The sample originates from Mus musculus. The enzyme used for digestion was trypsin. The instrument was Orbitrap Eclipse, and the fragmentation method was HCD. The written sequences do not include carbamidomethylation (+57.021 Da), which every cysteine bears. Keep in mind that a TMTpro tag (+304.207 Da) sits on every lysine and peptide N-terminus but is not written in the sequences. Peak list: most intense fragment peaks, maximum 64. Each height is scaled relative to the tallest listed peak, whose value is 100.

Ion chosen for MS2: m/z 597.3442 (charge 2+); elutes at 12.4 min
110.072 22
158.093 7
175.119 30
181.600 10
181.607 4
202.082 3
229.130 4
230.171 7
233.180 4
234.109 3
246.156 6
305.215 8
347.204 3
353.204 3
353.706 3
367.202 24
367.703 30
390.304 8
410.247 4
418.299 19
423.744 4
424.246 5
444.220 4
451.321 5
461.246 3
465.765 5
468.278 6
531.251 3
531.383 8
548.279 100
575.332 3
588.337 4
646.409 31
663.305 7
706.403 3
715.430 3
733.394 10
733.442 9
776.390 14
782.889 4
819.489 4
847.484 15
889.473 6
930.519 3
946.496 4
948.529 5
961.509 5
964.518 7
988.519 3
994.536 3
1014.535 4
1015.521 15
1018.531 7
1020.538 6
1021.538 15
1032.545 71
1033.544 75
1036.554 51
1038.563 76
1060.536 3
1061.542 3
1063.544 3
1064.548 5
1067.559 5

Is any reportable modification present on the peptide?
The answer is no.

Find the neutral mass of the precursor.
1192.674 Da; that is (m/z − 1.00728) times 2.

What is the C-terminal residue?
Arginine, symbol R.

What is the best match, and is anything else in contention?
{"LLDSNTAR": "almost certain, 99%"}

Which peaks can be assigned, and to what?
175.12  y1
246.16  y2
347.20  y3
461.25  y4
548.28  y5
663.31  y6
776.39  y7
418.30  b1
531.38  b2
646.41  b3
733.44  b4
847.48  b5
948.53  b6
158.09  y1-NH3
229.13  y2-NH3
444.22  y4-NH3
531.25  y5-NH3
715.43  b4-H2O
930.52  b6-H2O
390.30  a1
819.49  a5
588.34  precursor-H2O(2+)
305.22  cleaved tag

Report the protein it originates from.
Ubiquitin-associated protein 1 (Ubap1, Q8BH48), residues 195 to 202.

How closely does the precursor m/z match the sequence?
Calc. m/z 597.3441, error +0.2 ppm.